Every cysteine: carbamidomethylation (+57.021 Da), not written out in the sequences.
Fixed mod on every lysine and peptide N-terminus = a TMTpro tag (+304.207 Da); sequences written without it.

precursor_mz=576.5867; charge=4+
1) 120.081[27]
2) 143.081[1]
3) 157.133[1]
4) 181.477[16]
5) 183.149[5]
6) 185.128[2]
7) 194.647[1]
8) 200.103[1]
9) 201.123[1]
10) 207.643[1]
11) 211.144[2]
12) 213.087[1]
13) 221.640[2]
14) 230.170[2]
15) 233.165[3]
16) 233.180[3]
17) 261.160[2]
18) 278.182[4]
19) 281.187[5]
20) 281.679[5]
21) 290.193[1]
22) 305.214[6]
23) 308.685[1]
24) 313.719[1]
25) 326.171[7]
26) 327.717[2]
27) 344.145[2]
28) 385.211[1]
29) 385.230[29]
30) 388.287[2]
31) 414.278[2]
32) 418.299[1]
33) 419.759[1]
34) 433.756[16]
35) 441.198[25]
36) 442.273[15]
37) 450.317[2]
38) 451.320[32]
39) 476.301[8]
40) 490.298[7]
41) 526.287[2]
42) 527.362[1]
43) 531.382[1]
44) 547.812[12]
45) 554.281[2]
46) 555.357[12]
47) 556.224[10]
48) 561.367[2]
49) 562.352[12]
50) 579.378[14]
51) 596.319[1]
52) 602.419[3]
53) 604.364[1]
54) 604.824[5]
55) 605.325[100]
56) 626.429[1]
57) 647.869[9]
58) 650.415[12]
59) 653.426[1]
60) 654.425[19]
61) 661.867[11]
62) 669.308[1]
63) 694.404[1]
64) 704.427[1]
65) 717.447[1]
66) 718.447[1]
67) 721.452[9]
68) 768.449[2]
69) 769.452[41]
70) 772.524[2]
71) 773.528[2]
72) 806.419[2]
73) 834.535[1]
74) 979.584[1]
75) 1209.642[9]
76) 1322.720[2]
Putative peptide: HLVDPIDDIFLAAQK - 99%
Modifications: only the fixed ones
Chemical formula: C94[13C]14H173N21[15N]4O29
Intensity explained: 84%
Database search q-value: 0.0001
Protein: D-glutamate cyclase, mitochondrial (Dglucy, Q8BH86)
Neutral mass: 2302.318 Da
Stretches of unproven order: none
Identified fragments: imm F at 120.081, AA internal at 143.081, LA-CO internal at 157.133, PI-CO internal at 183.149, LA internal at 185.128, AQ internal at 200.103, PI internal at 211.144, DP internal at 213.087, b1²⁺ at 221.640, IF-CO internal at 233.165, IF internal at 261.160, b2²⁺ at 278.182, y2-NH3²⁺ at 281.679, y2²⁺ at 290.193, cleaved tag at 305.214, DPI internal at 326.171, b3²⁺ at 327.717, IDD internal at 344.145, b4²⁺ at 385.230, a1 at 414.278, b5²⁺ at 433.756, DPID internal at 441.198, b1 at 442.273, y1 at 451.320, b6²⁺ at 490.298, a2 at 527.362, b7²⁺ at 547.812, PIDDI internal at 554.281, b2 at 555.357, y2-H2O at 561.367, y2-NH3 at 562.352, y2 at 579.378, b8-H2O²⁺ at 596.319, b8²⁺ at 605.325, a3 at 626.429, y3 at 650.415, b3 at 654.425, b9²⁺ at 661.867, y4-NH3 at 704.427, y4 at 721.452, precursor³⁺ at 768.449, b4 at 769.452, y5 at 834.535, b6 at 979.584, b8 at 1209.642, b9 at 1322.720

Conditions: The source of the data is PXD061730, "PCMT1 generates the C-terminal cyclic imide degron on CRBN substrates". The study covers Homo sapiens and Mus musculus. Protein digestion was performed with trypsin. Acquisition: HCD on Orbitrap Eclipse.